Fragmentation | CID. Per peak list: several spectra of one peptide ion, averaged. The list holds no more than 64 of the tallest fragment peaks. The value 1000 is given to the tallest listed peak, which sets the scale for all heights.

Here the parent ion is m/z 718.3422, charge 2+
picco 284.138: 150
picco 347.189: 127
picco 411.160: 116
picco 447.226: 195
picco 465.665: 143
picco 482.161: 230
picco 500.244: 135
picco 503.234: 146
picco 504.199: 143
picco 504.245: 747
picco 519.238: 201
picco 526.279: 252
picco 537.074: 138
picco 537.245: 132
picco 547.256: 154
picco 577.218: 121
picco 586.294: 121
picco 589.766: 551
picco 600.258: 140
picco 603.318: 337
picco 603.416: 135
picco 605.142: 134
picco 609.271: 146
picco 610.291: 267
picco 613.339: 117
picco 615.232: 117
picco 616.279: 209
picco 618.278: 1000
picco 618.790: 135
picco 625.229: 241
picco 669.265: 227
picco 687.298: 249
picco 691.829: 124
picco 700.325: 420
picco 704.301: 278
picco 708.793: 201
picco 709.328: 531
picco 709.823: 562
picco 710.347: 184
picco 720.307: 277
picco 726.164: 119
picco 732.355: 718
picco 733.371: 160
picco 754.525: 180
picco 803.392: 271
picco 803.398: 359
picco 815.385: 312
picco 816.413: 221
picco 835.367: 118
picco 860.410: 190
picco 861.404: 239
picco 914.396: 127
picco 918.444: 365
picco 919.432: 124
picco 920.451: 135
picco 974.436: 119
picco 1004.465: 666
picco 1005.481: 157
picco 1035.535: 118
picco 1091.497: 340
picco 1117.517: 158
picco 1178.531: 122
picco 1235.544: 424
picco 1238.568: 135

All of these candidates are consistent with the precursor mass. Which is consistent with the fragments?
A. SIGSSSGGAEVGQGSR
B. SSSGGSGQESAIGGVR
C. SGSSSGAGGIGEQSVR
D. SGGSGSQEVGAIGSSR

Answer: A, SIGSSSGGAEVGQGSR.

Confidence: confident, 99%
Assignments: 618.278 is y14^2 | 504.245 is y5 | 732.355 is y7 | 1004.465 is y11 | 709.823 is precursor-NH3^2 | 589.766 is y13^2 | 709.328 is precursor-H2O^2 | 1235.544 is y14 | 803.398 is y8 | 1091.497 is y12 | 603.318 is y6 | 704.301 is b9 | 519.238 is b6 | 447.226 is y4 | 860.410 is y9 | 733.371 is y7+i | 1117.517 is b13 | 1005.481 is y11+i | 609.271 is y14-H2O^2 | 618.790 is y14^2+i | 537.245 is y12-H2O^2 | 914.396 is b11-H2O | 1178.531 is y13 | 586.294 is y6-NH3